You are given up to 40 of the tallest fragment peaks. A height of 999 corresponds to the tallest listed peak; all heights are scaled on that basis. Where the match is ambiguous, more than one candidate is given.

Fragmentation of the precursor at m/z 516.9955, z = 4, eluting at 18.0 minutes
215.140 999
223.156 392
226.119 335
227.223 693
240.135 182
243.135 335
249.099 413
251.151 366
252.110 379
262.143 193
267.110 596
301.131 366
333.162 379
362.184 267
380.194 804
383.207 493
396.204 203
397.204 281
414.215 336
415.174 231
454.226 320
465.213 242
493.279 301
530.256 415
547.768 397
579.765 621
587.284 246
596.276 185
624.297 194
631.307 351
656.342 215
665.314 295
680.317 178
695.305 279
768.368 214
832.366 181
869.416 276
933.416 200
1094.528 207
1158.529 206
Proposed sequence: IEHLYHNPQTHTEGNM(+15.99)K (confidence 0.99)
Mods: oxidation on M16; Calculated mass: 2063.9483 Da; Intensity explained: 56%; Bond coverage: 10 of 16; Taxon: Danio rerio; Measured neutral mass: 2063.953 Da
Assigned peaks: a2 = 215.140; b3 = 380.194; y10++ = 579.765; y5-CH4SO = 530.256; y10-CH4SO++ = 547.768; y6-CH4SO = 631.307; internal-HLY = 414.215; b2 = 243.135; b7++ = 454.226; b4 = 493.279; b6++ = 397.204; y6 = 695.305; y8-CH4SO = 869.416; b3-H2O = 362.184; y4 = 465.213; internal-YHN = 415.174; b5 = 656.342; y7-CH4SO = 768.368; y10-CH4SO = 1094.528; y10 = 1158.529; y8 = 933.416; y7 = 832.366

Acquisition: Sample from Danio rerio. Enzymatic digestion was performed using trypsin. Fragmentation was carried out by HCD.